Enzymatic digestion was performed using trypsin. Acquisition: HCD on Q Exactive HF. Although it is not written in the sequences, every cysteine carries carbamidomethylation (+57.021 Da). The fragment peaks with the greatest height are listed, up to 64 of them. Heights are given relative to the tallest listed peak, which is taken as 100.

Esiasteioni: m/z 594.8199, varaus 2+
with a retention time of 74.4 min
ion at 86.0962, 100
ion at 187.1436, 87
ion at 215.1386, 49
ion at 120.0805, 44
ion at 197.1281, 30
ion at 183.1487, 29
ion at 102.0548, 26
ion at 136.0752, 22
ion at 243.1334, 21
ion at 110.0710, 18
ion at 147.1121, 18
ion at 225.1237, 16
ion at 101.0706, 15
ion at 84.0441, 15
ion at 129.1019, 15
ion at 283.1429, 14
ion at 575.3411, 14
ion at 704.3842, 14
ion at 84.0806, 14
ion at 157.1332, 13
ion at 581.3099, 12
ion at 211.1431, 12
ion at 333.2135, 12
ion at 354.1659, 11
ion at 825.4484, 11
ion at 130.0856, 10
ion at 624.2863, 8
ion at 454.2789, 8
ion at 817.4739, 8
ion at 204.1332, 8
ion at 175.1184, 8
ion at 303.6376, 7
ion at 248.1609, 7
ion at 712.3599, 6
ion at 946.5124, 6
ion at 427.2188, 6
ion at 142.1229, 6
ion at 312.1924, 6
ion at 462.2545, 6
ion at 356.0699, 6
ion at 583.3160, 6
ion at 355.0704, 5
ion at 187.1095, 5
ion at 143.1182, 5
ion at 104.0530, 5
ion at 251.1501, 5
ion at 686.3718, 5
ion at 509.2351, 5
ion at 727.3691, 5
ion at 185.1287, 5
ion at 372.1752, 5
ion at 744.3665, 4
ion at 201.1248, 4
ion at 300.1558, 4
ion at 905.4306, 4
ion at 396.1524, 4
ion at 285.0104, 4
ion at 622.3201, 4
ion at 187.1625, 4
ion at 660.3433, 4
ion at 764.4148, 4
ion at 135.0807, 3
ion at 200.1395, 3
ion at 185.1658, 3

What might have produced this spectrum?
ELELELESVK (prob. 0.99)

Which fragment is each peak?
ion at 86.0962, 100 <imm(L/I)>
ion at 187.1436, 87 <?>
ion at 215.1386, 49 <a2>
ion at 120.0805, 44 <?>
ion at 197.1281, 30 <?>
ion at 183.1487, 29 <?>
ion at 102.0548, 26 <a1>
ion at 136.0752, 22 <?>
ion at 243.1334, 21 <b2>
ion at 110.0710, 18 <?>
ion at 147.1121, 18 <y1>
ion at 225.1237, 16 <b2-H2O>
ion at 101.0706, 15 <?>
ion at 84.0441, 15 <imm(E-H2O)>
ion at 129.1019, 15 <y1-H2O>
ion at 283.1429, 14 <?>
ion at 575.3411, 14 <y5>
ion at 704.3842, 14 <y6>
ion at 84.0806, 14 <imm(K-NH3)>
ion at 157.1332, 13 <?>
ion at 581.3099, 12 <?>
ion at 211.1431, 12 <?>
ion at 333.2135, 12 <y3>
ion at 354.1659, 11 <b3-H2O>
ion at 825.4484, 11 <?>
ion at 130.0856, 10 <y1-NH3>
ion at 624.2863, 8 <?>
ion at 454.2789, 8 <?>
ion at 817.4739, 8 <y7>
ion at 204.1332, 8 <?>
ion at 175.1184, 8 <?>
ion at 303.6376, 7 <?>
ion at 248.1609, 7 <?>
ion at 712.3599, 6 <?>
ion at 946.5124, 6 <y8>
ion at 427.2188, 6 <?>
ion at 142.1229, 6 <?>
ion at 312.1924, 6 <?>
ion at 462.2545, 6 <y4>
ion at 356.0699, 6 <?>
ion at 583.3160, 6 <?>
ion at 355.0704, 5 <?>
ion at 187.1095, 5 <?>
ion at 143.1182, 5 <?>
ion at 104.0530, 5 <?>
ion at 251.1501, 5 <?>
ion at 686.3718, 5 <y6-H2O>
ion at 509.2351, 5 <?>
ion at 727.3691, 5 <?>
ion at 185.1287, 5 <?>
ion at 372.1752, 5 <b3>
ion at 744.3665, 4 <?>
ion at 201.1248, 4 <?>
ion at 300.1558, 4 <?>
ion at 905.4306, 4 <?>
ion at 396.1524, 4 <?>
ion at 285.0104, 4 <?>
ion at 622.3201, 4 <?>
ion at 187.1625, 4 <?>
ion at 660.3433, 4 <?>
ion at 764.4148, 4 <?>
ion at 135.0807, 3 <?>
ion at 200.1395, 3 <?>
ion at 185.1658, 3 <?>
Likely also present: TIPLTDNTVIEEHLGK [z=3] - y2 at 204.1332 | b3 at 312.1924 | y4 at 454.2789 | y5 at 583.3160 | y6 at 712.3599 | y7 at 825.4484